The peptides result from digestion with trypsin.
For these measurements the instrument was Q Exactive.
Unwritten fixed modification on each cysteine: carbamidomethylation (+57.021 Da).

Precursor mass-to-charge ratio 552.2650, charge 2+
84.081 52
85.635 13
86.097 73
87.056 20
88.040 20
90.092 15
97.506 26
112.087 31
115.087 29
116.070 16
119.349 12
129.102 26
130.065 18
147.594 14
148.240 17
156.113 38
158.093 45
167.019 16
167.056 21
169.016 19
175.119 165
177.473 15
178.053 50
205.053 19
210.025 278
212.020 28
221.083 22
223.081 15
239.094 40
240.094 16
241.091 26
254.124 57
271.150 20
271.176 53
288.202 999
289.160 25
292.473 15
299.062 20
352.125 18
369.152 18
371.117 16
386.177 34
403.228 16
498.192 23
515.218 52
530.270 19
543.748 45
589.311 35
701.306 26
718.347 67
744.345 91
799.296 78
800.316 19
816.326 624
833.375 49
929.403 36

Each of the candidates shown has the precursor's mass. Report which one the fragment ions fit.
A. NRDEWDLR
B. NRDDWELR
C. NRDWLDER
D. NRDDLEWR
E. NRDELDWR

A, namely NRDEWDLR.

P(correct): 99%
Identified fragments:
175.119	y1
288.202	y2
403.228	y3
589.311	y4
718.347	y5
833.375	y6
271.150	b2
386.177	b3
515.218	b4
701.306	b5
816.326	b6
929.403	b7
158.093	y1-17
271.176	y2-17
254.124	b2-17
369.152	b3-17
498.192	b4-17
799.296	b6-17
87.056	a1
543.748	precursor-17^2+
86.097	imm(L/I)
88.040	imm(D)
112.087	imm(R-17)